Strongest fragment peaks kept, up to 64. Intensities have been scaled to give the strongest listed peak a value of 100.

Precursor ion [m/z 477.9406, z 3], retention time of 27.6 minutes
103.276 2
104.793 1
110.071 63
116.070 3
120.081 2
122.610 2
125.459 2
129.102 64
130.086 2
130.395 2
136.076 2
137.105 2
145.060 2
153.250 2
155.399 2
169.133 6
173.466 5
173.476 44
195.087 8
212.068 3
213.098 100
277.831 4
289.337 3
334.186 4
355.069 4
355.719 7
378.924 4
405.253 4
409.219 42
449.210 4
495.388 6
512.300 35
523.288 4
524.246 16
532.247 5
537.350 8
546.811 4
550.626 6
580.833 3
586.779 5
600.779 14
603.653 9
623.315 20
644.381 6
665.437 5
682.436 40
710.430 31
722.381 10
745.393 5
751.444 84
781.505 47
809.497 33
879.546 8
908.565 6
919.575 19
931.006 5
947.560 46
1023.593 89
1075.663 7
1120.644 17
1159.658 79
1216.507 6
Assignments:
110.071 → imm. H
145.060 → b2
195.087 → y2-H2O
213.098 → y2
334.186 → internal PVH
355.719 → b7++
405.253 → b8++
409.219 → y4
512.300 → b10++
523.288 → y10-NH3++
524.246 → y5
537.350 → internal PRAIV
623.315 → y6
644.381 → y12++
682.436 → a7
710.430 → b7
722.381 → y7
781.505 → a8
809.497 → b8
908.565 → b9
1023.593 → b10
1120.644 → b11
1159.658 → y11
Peptide call: GSKPRAIVVDPVHG [99%]
Modified residues: none
Calculated mass: 1430.7994 Da
Bond coverage: 8 of 13
From protein: Low-density lipoprotein receptor (LDLR, P01130)
Protein's organism: Homo sapiens
Measured neutral mass: 1430.800 Da
Stretches of unproven order: G1-S2, P4-I7, H13-G14

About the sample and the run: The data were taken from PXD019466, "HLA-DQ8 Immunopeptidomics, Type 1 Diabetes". Organism(s): Homo sapiens. Sample conditions: material: B lymphoblastoid cells (EBV-transformed), HLA-DQ8 immunopurified peptides; extract: anti-HLA-DQ immunoaffinity, acid elution. Enzyme: none (no digestion step). Mass spectrometer used: Orbitrap Fusion.